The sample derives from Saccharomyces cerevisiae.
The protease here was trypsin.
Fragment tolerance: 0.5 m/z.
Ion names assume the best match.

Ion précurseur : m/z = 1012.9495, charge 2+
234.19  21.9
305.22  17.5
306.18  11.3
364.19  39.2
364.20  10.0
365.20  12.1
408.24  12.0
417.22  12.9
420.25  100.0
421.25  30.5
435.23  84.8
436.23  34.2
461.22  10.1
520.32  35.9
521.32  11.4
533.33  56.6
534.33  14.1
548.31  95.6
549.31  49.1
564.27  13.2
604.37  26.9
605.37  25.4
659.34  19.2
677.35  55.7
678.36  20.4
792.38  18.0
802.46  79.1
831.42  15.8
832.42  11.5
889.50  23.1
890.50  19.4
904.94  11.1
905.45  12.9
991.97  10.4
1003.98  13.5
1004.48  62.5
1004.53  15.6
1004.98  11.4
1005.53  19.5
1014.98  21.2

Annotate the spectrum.
234.19: y(2) +SK, 305.22: y(3) +A, 420.25: y(4) +D, 533.33: y(5) +I, 604.37: y(6) +A, 802.46: y(8) +PT, 889.50: y(9) +S, 1004.48: y(10) +D, 831.42: y(16)^2+, 904.94: y(17)^2+ +F, 364.19: b(3) +SEF, 435.23: b(4) +A, 548.31: b(5) +L, 677.35: b(6) +E, 792.38: b(7) +D, 417.22: b(4)-18, 659.34: b(6)-18, 520.32: a(5), 1003.98: parent-18^2+, 421.25: y(4) 13C, 436.23: b(4) 13C, 534.33: y(5) 13C, 678.36: b(6) 13C

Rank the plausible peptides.
SEFALEDNDDSPTAIDASK (prob. 99%)

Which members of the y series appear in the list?
y2, y3, y4, y5, y6, y8, y9, y10, y16 and y17.

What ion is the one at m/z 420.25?
m/z 420.25 is identified as y(4), representing the last 4 residues (DASK), charge 1+.

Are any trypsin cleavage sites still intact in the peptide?
No missed cleavages.